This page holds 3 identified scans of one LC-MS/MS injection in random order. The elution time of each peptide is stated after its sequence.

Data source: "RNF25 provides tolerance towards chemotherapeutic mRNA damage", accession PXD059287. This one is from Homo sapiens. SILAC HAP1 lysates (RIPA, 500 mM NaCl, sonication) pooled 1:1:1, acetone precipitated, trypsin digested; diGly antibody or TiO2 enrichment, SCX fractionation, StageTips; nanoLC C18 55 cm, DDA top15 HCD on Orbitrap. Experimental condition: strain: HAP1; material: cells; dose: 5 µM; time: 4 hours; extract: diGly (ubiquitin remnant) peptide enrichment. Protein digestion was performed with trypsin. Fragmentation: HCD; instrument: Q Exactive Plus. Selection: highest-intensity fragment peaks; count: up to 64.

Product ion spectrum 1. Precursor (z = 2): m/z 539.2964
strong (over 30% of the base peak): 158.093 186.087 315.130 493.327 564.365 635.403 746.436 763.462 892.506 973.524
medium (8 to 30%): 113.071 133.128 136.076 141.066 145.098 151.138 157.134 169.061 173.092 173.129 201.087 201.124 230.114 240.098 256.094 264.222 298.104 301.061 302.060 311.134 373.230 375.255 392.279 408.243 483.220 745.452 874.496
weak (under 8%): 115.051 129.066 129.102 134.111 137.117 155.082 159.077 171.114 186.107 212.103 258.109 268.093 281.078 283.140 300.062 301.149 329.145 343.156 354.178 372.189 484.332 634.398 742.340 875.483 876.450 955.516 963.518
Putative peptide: NAEQAATQLK(+4.03), very high
Fragment ions:
- y1-H2O, 133.128
- y1-NH3, 134.111
- int. AT-CO, 145.098
- y1, 151.138
- int. AT-H2O, 155.082
- a2, 158.093
- b2-NH3, 169.061
- int. AT, 173.092
- b2, 186.087
- int. AE, 201.087
- int. TQ-H2O, 212.103
- int. TQ, 230.114
- int. EQ-H2O, 240.098
- int. EQ, 258.109
- y2, 264.222
- int. ATQ-H2O, 283.140
- b3-NH3, 298.104
- int. ATQ, 301.149
- int. AEQ-H2O, 311.134
- b3, 315.130
- int. AEQ, 329.145
- int. QAAT, 372.189
- y7-H2O²⁺, 373.230
- y3-NH3, 375.255
- y3, 392.279
- y4, 493.327
- y5, 564.365
- y6, 635.403
- y7-H2O, 745.452
- y7-NH3, 746.436
- y7, 763.462
- y8-H2O, 874.496
- y8-NH3, 875.483
- y8, 892.506
Retention time: 24.6 min

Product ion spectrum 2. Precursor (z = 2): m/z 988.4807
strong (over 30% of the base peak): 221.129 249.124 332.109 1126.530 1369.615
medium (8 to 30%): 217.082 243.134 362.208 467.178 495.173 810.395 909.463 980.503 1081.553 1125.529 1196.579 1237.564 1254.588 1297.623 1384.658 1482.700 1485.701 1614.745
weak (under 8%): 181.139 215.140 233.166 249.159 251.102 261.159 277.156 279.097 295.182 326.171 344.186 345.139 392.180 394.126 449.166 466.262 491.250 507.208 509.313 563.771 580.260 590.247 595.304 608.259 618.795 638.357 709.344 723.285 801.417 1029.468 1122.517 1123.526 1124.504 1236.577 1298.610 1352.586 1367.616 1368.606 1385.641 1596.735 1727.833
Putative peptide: TFLETSTDTAVTNEWEK(+4.03), very high
Fragment ions:
- a2, 221.129
- b2, 249.124
- int. TNE, 345.139
- b3, 362.208
- y3, 466.262
- b4, 491.250
- y4, 595.304
- y5, 709.344
- y6, 810.395
- y7, 909.463
- y8, 980.503
- y9, 1081.553
- y10, 1196.579
- y11, 1297.623
- y12, 1384.658
- y13, 1485.701
- y14-H2O, 1596.735
- y14, 1614.745
- y15, 1727.833
Retention time: 57.3 min

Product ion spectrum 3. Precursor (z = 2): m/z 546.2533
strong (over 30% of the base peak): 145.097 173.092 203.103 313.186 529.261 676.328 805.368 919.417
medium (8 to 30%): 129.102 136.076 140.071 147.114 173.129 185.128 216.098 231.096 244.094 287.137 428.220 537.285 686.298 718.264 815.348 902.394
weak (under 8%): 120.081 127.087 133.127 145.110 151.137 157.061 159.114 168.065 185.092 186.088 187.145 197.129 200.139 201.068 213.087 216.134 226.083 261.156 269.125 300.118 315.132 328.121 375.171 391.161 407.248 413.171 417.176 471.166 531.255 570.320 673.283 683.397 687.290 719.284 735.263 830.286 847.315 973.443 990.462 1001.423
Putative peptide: TANEFTDQR(+10.01), very high
Fragment ions:
- imm(F), 120.081
- a2, 145.097
- b2, 173.092
- y1, 185.128
- int. AN, 186.088
- int. NE-CO, 216.098
- int. NE-H2O, 226.083
- int. NE, 244.094
- b3-H2O, 269.125
- b3, 287.137
- y2, 313.186
- int. ANE, 315.132
- int. NEF, 391.161
- y3, 428.220
- y4, 529.261
- y5, 676.328
- y6, 805.368
- y7-NH3, 902.394
- y7, 919.417
- y8-NH3, 973.443
- y8, 990.462
Retention time: 24.1 min